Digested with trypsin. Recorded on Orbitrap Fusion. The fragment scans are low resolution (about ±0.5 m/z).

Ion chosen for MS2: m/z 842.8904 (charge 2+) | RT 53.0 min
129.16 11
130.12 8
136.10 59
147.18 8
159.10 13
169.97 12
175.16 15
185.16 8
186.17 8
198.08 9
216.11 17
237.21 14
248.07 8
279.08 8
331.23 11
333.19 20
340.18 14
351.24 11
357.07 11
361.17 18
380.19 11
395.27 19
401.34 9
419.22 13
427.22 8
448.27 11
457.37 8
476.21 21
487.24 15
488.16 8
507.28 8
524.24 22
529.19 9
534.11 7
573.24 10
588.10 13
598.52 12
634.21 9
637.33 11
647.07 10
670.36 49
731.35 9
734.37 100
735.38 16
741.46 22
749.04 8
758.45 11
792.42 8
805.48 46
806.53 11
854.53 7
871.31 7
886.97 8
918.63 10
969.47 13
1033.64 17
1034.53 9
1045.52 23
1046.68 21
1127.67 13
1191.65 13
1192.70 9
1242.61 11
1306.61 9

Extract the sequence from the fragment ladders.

The precursor at m/z 842.8904, charge 2+, has a neutral mass of 1683.766 Da.

From a start of water plus a proton (19.018), the y ions read from the C-terminal end:
y1 147.18: +128.16 = K/Q
y2 248.07: +100.89 = T
y3 395.27: +147.20 = tentatively F, or M(+15.99)
y4 524.24: +128.97 = E
y5 637.33: +113.09 = L/I
y6 734.37: +97.04 = P
y7 805.48: +71.11 = A
y8 918.63: +113.15 = L/I
y9 1033.64: +115.01 = D
y11 1191.65: +158.01 = perhaps A + S, or G + T (order unknown)
y12 1306.61: +114.96 = D
From the final y ion to the full peptide (MH+): 378.16 = an unread stretch

So far the sequence reads <gap 378.16>D<gap 158.01>DLAPLE<gap 147.20>T(K/Q), with masses in place of the unread parts. Each L may be isoleucine.

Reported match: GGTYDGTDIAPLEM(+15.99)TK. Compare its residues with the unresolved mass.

GGTY accounts for the 378.16 gap (calc. 378.154).
GT accounts for the 158.01 gap (calc. 158.069).
M(+15.99) accounts for the 147.20 gap (calc. 147.035).
Total: 1683.766 Da calculated, 1683.766 Da from the precursor.

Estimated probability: 99%
Fragment matches:
734.37 y6
136.10 Imm-Y
805.48 y7
524.24 y4
476.21 b5-H2O
395.27 y3
361.17 b4-H2O
1033.64 y9
216.11 b3
735.38 y6 iso1
1191.65 y11
637.33 y5
351.24 a4
129.16 y1-H2O
806.53 y7 iso1
918.63 y8
198.08 b3-H2O
1306.61 y12
1192.70 y11 iso1
1034.53 y9 iso1
634.21 b7-H2O
507.28 y4-NH3
248.07 y2
147.18 y1